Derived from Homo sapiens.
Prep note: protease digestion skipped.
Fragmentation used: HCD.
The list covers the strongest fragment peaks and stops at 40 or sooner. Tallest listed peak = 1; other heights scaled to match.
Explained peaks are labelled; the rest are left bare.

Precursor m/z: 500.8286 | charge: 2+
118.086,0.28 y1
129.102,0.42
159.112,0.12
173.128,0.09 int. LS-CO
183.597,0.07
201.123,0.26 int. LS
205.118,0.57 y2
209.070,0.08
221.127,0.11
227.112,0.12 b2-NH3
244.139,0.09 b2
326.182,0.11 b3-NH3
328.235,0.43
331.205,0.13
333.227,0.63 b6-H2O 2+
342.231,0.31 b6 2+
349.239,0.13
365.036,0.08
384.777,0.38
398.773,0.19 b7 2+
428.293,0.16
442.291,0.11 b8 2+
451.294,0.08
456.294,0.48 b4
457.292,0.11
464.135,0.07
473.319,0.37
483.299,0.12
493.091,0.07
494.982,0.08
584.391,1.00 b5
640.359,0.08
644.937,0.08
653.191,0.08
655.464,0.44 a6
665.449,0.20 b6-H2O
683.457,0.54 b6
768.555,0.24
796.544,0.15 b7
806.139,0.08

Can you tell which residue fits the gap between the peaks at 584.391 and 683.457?
The gap is 99.066, which matches valine (V), residue mass 99.068.

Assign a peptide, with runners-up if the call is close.
SRVLKVLSV
P(correct): 0.99

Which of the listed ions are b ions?
b2, b4, b5, b6, b7 and b8.

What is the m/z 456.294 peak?
What appears at m/z 456.294 is b4, namely the first 4 residues (SRVL), charge 1+.

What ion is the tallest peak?
The m/z 584.391 peak is b5, meaning the first 5 residues (SRVLK), charge 1+.